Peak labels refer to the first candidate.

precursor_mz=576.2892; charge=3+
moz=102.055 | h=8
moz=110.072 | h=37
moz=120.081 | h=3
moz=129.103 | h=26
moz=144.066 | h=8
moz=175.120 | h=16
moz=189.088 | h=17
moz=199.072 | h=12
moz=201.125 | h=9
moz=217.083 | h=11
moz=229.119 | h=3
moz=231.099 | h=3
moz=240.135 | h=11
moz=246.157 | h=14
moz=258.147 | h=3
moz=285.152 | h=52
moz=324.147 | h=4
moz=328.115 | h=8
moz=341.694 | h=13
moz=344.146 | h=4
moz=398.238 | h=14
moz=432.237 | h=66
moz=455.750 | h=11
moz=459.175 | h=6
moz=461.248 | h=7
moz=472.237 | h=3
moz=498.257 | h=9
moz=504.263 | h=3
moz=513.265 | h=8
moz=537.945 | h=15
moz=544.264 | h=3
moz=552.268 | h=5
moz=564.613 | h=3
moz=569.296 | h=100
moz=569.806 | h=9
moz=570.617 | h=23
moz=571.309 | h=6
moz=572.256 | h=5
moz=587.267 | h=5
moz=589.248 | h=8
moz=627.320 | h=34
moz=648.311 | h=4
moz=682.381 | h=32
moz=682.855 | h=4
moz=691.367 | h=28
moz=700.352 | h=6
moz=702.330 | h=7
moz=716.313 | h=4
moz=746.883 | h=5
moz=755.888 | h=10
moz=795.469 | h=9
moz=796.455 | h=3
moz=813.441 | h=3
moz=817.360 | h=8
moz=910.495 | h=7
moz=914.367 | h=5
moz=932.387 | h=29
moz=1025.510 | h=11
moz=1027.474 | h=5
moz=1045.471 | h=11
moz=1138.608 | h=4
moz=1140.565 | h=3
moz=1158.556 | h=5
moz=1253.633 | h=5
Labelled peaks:
569.296: y4
432.237: y3
285.152: y4^2
110.072: immonium H
627.320: y10^2
682.381: y5
932.387: b8
691.367: y11^2
570.617: precursor-NH3^3
189.088: a2
175.120: y1
537.945: y13^3
398.238: y6^2
246.157: y2
341.694: y5^2
199.072: b2-H2O
455.750: y7^2
217.083: b2
1045.471: b9
240.135: internal EK-H2O
755.888: y12^2
569.806: y9^2
201.125: internal DL-CO
795.469: y6
589.248: b5
513.265: y8^2
328.115: b3-H2O
817.360: b7
102.055: immonium E
702.330: b6
461.248: y11^3
910.495: y7
459.175: internal DLDD
1158.556: b10
552.268: y4-NH3
1253.633: y10
746.883: y12-H2O^2
344.146: internal DLD
648.311: b11^2
1138.608: y9
324.147: internal HW
682.855: y11-NH3^2
229.119: internal DL
258.147: internal EK
231.099: internal TE
504.263: y8-H2O^2
Sequence: DTEKDLDDLLHWAR, 0.99
Formula: C75H115N21O26
Calculated mass: 1725.8322 Da
Mass error: +7.8 ppm
Matched intensity: 86%
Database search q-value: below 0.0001
Organism: Nitratidesulfovibrio vulgaris
Observed mass: 1725.846 Da
Order taken from the database: none

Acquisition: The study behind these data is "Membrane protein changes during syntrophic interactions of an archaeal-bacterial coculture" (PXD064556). Species listed for the study: Nitratidesulfovibrio vulgaris str. Hildenborough and Methanococcus maripaludis S2. Conditions of this sample: material: whole cells; medium: CCMA medium, anaerobic, 37 °C; time: stationary phase. Proteolysis was carried out with trypsin. The spectra come from Orbitrap Exploris 480, and fragmentation was by HCD.